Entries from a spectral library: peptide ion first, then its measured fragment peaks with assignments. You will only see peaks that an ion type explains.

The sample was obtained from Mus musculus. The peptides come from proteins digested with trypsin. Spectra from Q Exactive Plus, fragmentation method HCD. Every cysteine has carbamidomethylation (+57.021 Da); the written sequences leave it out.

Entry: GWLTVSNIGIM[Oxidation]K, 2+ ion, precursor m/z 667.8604
1) (244.108; 1.000) "b2"
2) (216.113; 0.388) "a2"
3) (129.102; 0.339) "y1-18"
4) (778.410; 0.313) "y7"
5) (978.524; 0.299) "y9"
6) (914.530; 0.229) "y9-64"
7) (294.148; 0.223) "y2"
8) (464.253; 0.212) "y4"
9) (714.414; 0.207) "y7-64"
10) (215.138; 0.191) "internal-LT"
11) (159.091; 0.186) "imm(W)"
12) (877.481; 0.178) "y8"
13) (147.112; 0.150) "y1"
14) (187.144; 0.131) "internal-LT-28"
15) (173.128; 0.128) "internal-TV-28"
16) (440.230; 0.119) "b4-18"
17) (201.123; 0.111) "internal-TV"
18) (577.336; 0.110) "y5"
19) (357.191; 0.103) "b3"
20) (1091.607; 0.101) "y10"
21) (197.128; 0.098) "internal-LT-18"
22) (130.086; 0.089) "y1-17"
23) (813.477; 0.085) "y8-64"
24) (400.255; 0.084) "y4-64"
Estimated confidence: 99%